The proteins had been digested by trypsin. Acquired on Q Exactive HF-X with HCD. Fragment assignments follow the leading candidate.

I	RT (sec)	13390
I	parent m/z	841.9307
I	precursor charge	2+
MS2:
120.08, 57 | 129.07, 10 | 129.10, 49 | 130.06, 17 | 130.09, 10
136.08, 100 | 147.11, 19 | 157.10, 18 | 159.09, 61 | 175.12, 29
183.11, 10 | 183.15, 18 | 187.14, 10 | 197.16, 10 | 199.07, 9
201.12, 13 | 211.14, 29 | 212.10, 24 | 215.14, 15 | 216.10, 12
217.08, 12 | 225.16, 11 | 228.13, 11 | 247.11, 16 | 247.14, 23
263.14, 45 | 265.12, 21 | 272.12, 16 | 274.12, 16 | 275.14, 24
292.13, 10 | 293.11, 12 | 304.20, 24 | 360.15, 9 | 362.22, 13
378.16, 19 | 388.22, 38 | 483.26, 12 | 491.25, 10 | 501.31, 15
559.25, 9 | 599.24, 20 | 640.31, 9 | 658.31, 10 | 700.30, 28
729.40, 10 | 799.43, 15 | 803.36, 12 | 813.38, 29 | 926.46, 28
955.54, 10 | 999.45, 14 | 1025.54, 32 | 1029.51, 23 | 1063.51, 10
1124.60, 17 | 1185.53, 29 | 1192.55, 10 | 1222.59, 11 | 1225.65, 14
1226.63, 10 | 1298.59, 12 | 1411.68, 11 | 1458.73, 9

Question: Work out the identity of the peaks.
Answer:
136.08 → imm Y
159.09 → imm W
129.10 → a2+
1025.54 → y8+
813.38 → y6+
926.46 → y7+
700.30 → y5+
599.24 → y4+
147.11 → y1+
157.10 → b2+
1124.60 → y9+
272.12 → b3+
1225.65 → y10+
130.09 → y1-NH3+
559.25 → b5+
640.31 → b6-H2O+

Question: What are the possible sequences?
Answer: GVDWTVVILTC(+58.01)QYK
Estimated probability: 99%

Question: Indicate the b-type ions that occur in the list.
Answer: b2, b3 and b5.